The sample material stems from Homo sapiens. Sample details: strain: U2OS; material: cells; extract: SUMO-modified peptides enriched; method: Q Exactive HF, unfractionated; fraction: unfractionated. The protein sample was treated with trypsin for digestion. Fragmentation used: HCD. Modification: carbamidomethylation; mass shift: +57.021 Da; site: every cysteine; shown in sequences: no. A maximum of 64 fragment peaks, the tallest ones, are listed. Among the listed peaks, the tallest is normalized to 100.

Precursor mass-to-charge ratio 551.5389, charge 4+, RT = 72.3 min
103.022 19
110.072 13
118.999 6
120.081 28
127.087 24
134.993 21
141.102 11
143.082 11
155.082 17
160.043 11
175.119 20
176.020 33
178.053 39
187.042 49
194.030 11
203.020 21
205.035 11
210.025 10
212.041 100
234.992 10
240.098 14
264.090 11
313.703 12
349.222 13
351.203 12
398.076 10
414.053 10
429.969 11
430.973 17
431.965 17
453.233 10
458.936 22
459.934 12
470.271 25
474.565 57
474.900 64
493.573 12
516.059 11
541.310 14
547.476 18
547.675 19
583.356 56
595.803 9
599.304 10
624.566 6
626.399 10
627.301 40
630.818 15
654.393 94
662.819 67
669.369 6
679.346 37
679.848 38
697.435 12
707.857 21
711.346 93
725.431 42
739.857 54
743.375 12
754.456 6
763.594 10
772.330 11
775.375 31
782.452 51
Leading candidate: ERLALAAGPALRPDM(ox)SYAER
Confidence: strong
Alternative assignments: none in contention
PTMs: oxidation on M15 | Formula: C94H155N29O30S | Error: +2.2 ppm | Matched intensity: 58% | Bonds covered: 9 of 19 | Protein's organism: Homo sapiens
Labelled peaks:
- int. GP-CO, 127.087
- int. AA, 143.082
- int. GP, 155.082
- y1, 175.119
- b4, 470.271
- y12^3, 474.565
- y12^3+i, 474.900
- y13^3, 493.573
- b5, 583.356
- a6, 626.399
- y10^2, 627.301
- y11-CH4SO^2, 630.818
- b6, 654.393
- y11^2, 662.819
- y12-CH4SO^2, 679.346
- y12-CH4SO^2+i, 679.848
- a7, 697.435
- y13-CH4SO^2, 707.857
- y12^2, 711.346
- b7, 725.431
- y13^2, 739.857
- y14-CH4SO^2, 743.375
- a8, 754.456
- y6, 772.330
- y14^2, 775.375
- b8, 782.452